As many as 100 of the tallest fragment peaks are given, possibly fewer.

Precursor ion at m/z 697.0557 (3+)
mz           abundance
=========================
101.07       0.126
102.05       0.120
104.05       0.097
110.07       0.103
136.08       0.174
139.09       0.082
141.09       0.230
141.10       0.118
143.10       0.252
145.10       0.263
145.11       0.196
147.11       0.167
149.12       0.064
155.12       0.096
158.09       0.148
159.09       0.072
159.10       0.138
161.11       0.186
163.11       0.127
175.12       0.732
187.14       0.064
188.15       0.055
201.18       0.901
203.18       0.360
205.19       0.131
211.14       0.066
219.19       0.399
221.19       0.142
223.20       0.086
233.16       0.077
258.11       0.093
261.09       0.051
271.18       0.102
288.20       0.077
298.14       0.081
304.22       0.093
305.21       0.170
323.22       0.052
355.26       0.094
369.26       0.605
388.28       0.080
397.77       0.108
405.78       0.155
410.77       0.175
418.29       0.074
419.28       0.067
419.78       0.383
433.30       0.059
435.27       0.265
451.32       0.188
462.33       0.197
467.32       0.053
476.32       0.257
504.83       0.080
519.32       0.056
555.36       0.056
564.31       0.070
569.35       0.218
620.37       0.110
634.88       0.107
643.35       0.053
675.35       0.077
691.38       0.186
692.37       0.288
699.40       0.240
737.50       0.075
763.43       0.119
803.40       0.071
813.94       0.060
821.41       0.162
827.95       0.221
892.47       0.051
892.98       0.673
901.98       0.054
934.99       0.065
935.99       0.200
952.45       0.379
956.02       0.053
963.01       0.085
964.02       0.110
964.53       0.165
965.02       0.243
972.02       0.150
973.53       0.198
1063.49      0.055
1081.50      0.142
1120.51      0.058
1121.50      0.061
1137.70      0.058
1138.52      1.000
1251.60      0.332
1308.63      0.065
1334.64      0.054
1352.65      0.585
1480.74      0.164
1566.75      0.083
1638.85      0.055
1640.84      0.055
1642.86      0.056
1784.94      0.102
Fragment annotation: {"y9": 1138.52, "y1": 175.12, "b10-17^2": 892.98, "b1^2": 369.26, "y11": 1352.65, "b2^2": 419.78, "y7": 952.45, "y10": 1251.60, "y5": 692.37, "y3": 435.27, "b3^2": 476.32, "b7^2": 699.40, "b9^2": 827.95, "b5^2": 569.35, "parent-17^3": 691.38, "b2-18^2": 410.77, "cleaved tag": 305.21, "y6": 821.41, "y1-17": 158.09, "y8": 1081.50, "imm(Q)": 101.07, "imm(E)": 102.05, "b8^2": 763.43, "b6^2": 634.88, "y2-17": 271.18, "b10-17": 1784.94, "imm(M)": 104.05, "internal EQ": 258.11, "b4^2": 504.83, "y5-17": 675.35, "y2": 288.20, "b1": 737.50, "y6-18": 803.40, "y4": 564.31, "y9-17": 1121.50, "b5": 1137.70, "y9-18": 1120.51, "y8-18": 1063.49, "y11-18": 1334.64, "b3-18^2": 467.32, "b10-18^2": 892.47, "internal EM": 261.09}
Suggested sequence: (itraq8)-K(itraq8)TIGEMEQEFLR
Reliability: near certain
Could also be: none in contention
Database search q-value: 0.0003
Observed mass: 2088.145 Da

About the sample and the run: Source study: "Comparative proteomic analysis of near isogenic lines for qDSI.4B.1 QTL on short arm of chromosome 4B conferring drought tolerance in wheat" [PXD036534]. This sample is of Triticum aestivum origin. Conditions of this sample: strain: near-isogenic line pair qDSI.4B.1-8; material: flag leaf; time: 7 days after anthesis; fraction: 8. Enzyme: trypsin. Instrument | Q Exactive HF.